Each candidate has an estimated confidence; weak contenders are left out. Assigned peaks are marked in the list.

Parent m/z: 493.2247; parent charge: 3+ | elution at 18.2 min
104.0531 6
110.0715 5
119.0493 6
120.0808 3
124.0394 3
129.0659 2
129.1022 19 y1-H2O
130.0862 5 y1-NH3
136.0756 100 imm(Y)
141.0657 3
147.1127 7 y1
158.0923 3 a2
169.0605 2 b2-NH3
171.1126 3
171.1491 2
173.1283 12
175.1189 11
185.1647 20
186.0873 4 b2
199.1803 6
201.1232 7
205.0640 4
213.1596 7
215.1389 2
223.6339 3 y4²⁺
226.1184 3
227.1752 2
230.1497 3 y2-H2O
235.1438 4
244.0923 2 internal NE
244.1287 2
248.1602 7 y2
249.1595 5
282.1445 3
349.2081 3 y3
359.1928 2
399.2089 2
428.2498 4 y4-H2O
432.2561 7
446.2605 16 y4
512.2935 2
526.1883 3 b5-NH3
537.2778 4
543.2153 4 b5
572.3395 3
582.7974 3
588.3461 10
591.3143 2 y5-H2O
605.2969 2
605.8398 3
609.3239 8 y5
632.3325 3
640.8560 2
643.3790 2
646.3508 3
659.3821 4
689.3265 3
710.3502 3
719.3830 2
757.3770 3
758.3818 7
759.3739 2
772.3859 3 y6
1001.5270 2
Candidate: ANENNYYYPTTK (confidence 0.99)
Formula: C66H92N16O23
Calculated mass: 1476.6521 Da
Share of listed intensity explained: 51%
Cleavages seen: 8 of 11
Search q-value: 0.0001
Taxon: Aliivibrio salmonicida
Order not fixed by the main ion series: A1-N2, E3-N5

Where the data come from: The analysed material came from Aliivibrio salmonicida LFI1238. Recorded for this sample: strain: LFI1238; medium: minimal medium with 1% beta-chitin as sole carbon source; time: mid-exponential phase. enzyme=trypsin. Run on Q Exactive, fragmented with HCD.